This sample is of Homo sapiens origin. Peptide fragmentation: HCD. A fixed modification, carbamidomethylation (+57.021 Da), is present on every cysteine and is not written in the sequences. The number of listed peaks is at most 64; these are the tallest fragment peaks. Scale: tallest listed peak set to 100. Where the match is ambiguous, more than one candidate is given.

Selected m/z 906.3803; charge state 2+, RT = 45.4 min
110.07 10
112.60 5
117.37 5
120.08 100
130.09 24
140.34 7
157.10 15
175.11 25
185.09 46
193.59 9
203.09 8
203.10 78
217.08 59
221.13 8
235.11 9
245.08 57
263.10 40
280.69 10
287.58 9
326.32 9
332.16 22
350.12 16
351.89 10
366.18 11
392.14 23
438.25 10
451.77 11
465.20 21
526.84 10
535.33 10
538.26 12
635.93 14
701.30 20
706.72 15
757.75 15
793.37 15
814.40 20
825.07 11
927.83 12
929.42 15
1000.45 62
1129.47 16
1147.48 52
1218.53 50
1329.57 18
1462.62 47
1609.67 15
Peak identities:
immonium H 110.07
immonium F 120.08
a2 175.11
b2-H2O 185.09
b2 203.10
internal SE 217.08
internal FD-CO 235.11
y2-H2O 245.08
internal FD 263.10
b3-H2O 332.16
y3 350.12
internal DLH 366.18
internal FDE 392.14
b4 465.20
y6 701.30
y7 814.40
y8 929.42
y9 1000.45
y10-H2O 1129.47
y10 1147.48
y11 1218.53
y12-H2O 1329.57
y13 1462.62
y14 1609.67
Peptide: TTFDEAM(ox)ADLHTLSED (0.99)
Protein match: 14-3-3 protein sigma (SFN, P31947)
Position in protein: 196-211
Observed mass: 1810.746 Da
Stretches of unproven order: H11-L13, S14-D16